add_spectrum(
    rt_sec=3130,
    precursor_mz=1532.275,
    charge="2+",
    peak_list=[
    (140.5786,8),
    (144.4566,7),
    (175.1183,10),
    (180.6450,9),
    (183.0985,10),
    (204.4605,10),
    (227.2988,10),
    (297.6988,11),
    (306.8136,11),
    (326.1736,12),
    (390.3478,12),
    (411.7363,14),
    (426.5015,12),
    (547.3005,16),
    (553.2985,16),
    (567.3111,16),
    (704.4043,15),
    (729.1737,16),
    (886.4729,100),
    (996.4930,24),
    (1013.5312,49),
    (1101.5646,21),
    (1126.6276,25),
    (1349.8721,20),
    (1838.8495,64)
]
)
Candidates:
1. IDPLNLEAFLVEASESYASQPEIQLMR - 90%
Molecular formula: C136H215N33O45S; Monoisotopic mass: 3062.5271 Da; Matched intensity: 68%; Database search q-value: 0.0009; Precursor neutral mass: 3062.535 Da
Fragment matches:
175.12	y(1)
547.30	y(4)
886.47	y(7)
1101.56	y(9)
1838.85	y(16)
326.17	b(3)
553.30	b(5)
1013.53	b(9)
1126.63	b(10)
996.49	b(9)-NH3
567.31	PLNLE internal

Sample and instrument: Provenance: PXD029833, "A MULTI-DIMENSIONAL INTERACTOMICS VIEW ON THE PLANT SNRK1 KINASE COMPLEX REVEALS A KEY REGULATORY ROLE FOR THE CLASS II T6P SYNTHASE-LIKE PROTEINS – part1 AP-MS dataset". Sample species: Arabidopsis thaliana. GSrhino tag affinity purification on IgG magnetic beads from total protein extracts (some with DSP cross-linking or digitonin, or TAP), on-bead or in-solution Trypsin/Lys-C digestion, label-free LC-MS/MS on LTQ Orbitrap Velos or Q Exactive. The digesting enzyme was trypsin.